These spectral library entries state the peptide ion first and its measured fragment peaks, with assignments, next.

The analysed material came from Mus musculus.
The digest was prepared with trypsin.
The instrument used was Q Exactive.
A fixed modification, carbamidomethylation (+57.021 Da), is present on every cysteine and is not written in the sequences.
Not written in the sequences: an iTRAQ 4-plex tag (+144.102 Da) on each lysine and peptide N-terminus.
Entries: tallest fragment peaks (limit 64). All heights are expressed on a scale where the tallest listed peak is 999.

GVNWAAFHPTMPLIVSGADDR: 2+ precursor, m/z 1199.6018
110.071=135 (H immonium)
120.081=57 (F immonium)
138.055=175
145.109=91 (intact tag)
168.065=58
174.135=73 (a1)
175.119=393 (y1)
181.097=57 (PT-H2O internal)
199.108=96 (PT internal)
202.130=269 (b1)
211.144=219 (PL internal)
227.102=169
235.119=128 (HP internal)
273.204=162 (a2)
290.145=700 (y2)
291.216=61
301.199=314 (b2)
305.176=115
318.226=106
324.228=147 (PLI internal)
326.171=168
333.170=283
356.173=57 (AFH internal)
372.166=72 (NWA internal)
387.247=144 (a3)
415.242=999 (b3)
423.296=108 (PLIV internal)
427.203=60 (PTMP internal)
443.202=61 (NWAA internal)
508.252=150
533.233=108 (y5)
559.267=390
573.327=686 (a4)
588.266=113
601.321=693 (b4)
620.264=114 (y6)
625.372=65
630.339=104
644.365=115 (a5)
655.327=308 (b5-NH3)
658.334=192
671.360=58
672.359=898 (b5)
719.329=71 (y7)
726.369=131 (b6-NH3)
741.393=58
742.397=70
743.396=904 (b6)
818.383=93
832.419=87 (y8)
862.471=161 (a7)
890.465=167 (b7)
920.430=158
999.527=105 (a8)
1027.523=92 (b8)
1042.548=234 (y10)
1183.600=69
1275.655=76
1353.682=82 (y13-H2O)
1371.691=597 (y13)
1508.751=115 (y14)
1509.754=127 (y14 isotope)
1655.820=70 (y15)
1727.878=65
How sure: 99%

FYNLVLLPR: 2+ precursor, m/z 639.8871
101.071=52
102.055=58
110.071=338
120.081=490 (F immonium)
136.076=282 (Y immonium)
145.108=548 (intact tag)
145.114=82
158.092=90 (y1-NH3)
159.092=186
163.118=55
167.081=56
175.119=409 (y1)
201.123=68
211.144=52 (LP internal)
213.159=50 (LV internal)
216.182=80
225.098=60
230.198=55
244.177=179
246.157=52
255.145=362 (y2-NH3)
256.145=136
258.193=112
264.183=103 (a1)
272.172=282 (y2)
291.215=312
292.177=231 (b1)
293.185=117
327.203=63 (NLV internal)
357.262=375
369.229=50
385.255=98 (y3)
391.198=72 (YNL internal)
404.299=84
412.268=52
440.294=51
454.316=81
464.299=65
476.299=48
490.267=49 (YNLV internal)
492.295=84
498.340=125 (y4)
541.292=49 (a3)
569.284=254 (b3)
596.407=47
597.409=190 (y5)
606.301=85
612.401=174
654.371=79 (a4)
662.364=253
682.368=247 (b4)
690.395=55
710.492=135 (y6)
753.374=56
781.437=178 (b5)
821.429=93
824.536=259 (y7)
828.442=68
835.507=52
908.463=235
987.599=484 (y8)
998.569=59
1021.547=267
1134.661=999
How sure: 99%

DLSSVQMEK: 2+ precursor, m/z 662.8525
101.087=36
110.071=154
120.080=39
136.076=63
145.108=332 (intact tag)
163.118=84
175.119=132
188.150=247
228.133=41 (VQ internal)
228.182=110
230.198=41
246.157=38
246.193=38
256.129=38
258.193=104
260.136=629 (b1)
273.168=128
277.145=47
291.215=999 (y1)
305.140=201
342.188=35
345.225=90 (a2)
371.278=103
373.220=152 (b2)
378.247=42
386.254=103
388.267=80
388.304=33
392.262=58
402.246=162 (y2-H2O)
404.300=46
406.241=34
418.224=48
420.257=274 (y2)
430.242=33
432.256=53 (a3)
435.195=78
436.197=114
442.242=148 (b3-H2O)
456.276=57
460.251=152 (b3)
471.340=66
482.308=60
499.264=35
499.336=183
511.264=124
519.289=40 (a4)
521.287=60
529.274=307 (b4-H2O)
533.321=39
547.286=150 (b4)
549.286=116
551.298=325 (y3)
618.356=40 (a5)
628.343=146 (b5-H2O)
646.356=54 (b5)
679.357=171 (y4)
702.354=40
774.413=131 (b6)
778.424=134 (y5)
865.456=160 (y6)
952.491=195 (y7)
1065.573=115 (y8)
1180.606=208
How sure: 99%

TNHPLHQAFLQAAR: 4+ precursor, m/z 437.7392
101.071=238 (Q immonium)
110.071=999 (H immonium)
112.087=59 (R-NH3 immonium)
120.081=813 (F immonium)
136.076=78
145.108=362 (intact tag)
154.097=61
155.082=86
155.093=95
158.092=270 (y1-NH3)
163.118=107
175.119=695 (y1)
182.092=82
200.103=74 (QA internal)
214.124=73
228.182=58
229.129=184 (y2-NH3)
235.136=124
242.150=108 (LQ internal)
246.156=258 (b1)
258.193=69
266.124=175 (HQ internal)
282.156=128 (b6+++)
287.832=213
291.215=720
300.166=81 (y3-NH3)
317.193=505 (y3)
320.207=61
324.842=112 (b7+++)
340.204=162
348.203=94 (HPL internal)
354.202=85 (b5++)
360.199=169 (b2)
362.252=63
374.253=76
404.299=78
408.733=469
422.730=552 (b6++)
427.241=119 (y4-H2O)
428.224=350 (y4-NH3)
431.243=229
445.251=577 (y4)
454.278=69
469.264=391 (a3)
472.763=152
476.262=82 (PLHQ internal)
486.760=576 (b7++)
497.259=542 (b3)
522.279=233 (b8++)
523.297=68
547.296=59 (PLHQA internal)
558.335=309 (y5)
582.326=64
594.312=107 (b4)
619.392=83
679.401=184 (a5)
705.403=154 (y6)
707.396=527 (b5)
729.391=129
729.441=162
731.384=71
732.474=172
816.462=70 (a6)
844.454=118 (b6)
How sure: 90%

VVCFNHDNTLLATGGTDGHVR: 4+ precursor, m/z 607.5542
110.071=207 (H immonium)
120.081=59 (F immonium)
145.108=151 (intact tag)
159.076=66 (TG internal)
175.119=270 (y1)
216.098=68 (NT internal)
234.637=81 (y4++)
244.177=99 (b1)
274.187=115 (y2)
291.215=77
292.151=60 (y5++)
313.114=56
333.669=59 (y6-H2O++)
342.675=74 (y6++)
343.246=85 (b2)
362.180=65 (y7-H2O++)
371.185=76 (y7++)
390.690=59 (y8-H2O++)
392.680=64
399.695=72 (y8++)
407.205=78
411.246=82 (y3)
437.230=86
450.220=76 (y9++)
451.225=99 (b6++)
468.267=793 (y4)
479.274=60
500.227=72 (b7-NH3++)
503.276=82 (b3)
507.268=104
508.741=470 (b7++)
551.765=81
557.251=101 (b8-NH3++)
565.762=654 (b8++)
583.295=327 (y5)
590.307=173 (y12-NH3++)
593.283=99
593.778=106
594.275=297
598.274=74
598.768=186
600.294=87
602.289=195
615.787=56
616.286=999 (b9++)
636.818=57
641.312=63
649.826=106
650.319=121
658.831=187
663.823=214 (b10-H2O++)
672.829=254 (b10++)
684.343=153 (y6)
729.370=94 (b11++)
741.364=275 (y7)
747.362=91 (b5-NH3)
764.390=190 (b5)
780.376=87 (y8-H2O)
781.364=65 (y8-NH3)
798.386=647 (y8)
881.422=69 (y9-H2O)
899.434=379 (y9)
952.460=85 (y10-H2O)
970.472=227 (y10)
How sure: 99%